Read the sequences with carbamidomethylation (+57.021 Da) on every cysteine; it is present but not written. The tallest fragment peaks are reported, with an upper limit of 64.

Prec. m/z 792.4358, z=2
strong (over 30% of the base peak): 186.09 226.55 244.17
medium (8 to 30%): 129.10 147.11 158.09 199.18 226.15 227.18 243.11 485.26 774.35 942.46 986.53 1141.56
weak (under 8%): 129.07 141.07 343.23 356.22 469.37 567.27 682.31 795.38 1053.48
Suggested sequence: LLEELKNDTANVPK (almost certain)
Modifications: none
Molecular formula: C69H118N18O24
Calculated mass: 1582.8566 Da
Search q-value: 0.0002
Order taken from the database: K6-N11
Matched peaks:
- y1-H2O, 129.10
- y1, 147.11
- a2, 199.18
- y2-H2O, 226.15
- b2, 227.18
- y2, 244.17
- y3, 343.23
- b3, 356.22
- b4, 485.26
- y9, 986.53
Probable co-eluting peptide: NAGAQAQFLDEQYK (2+), giving b2 186.09, b3 243.11, y6 795.38, y7 942.46, y9 1141.56

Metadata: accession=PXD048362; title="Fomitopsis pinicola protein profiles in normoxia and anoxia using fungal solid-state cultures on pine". The sample was sourced from Fomitopsis pinicola. Proteins were proteolysed with trypsin. What were the spectra measured on? Orbitrap Exploris 480.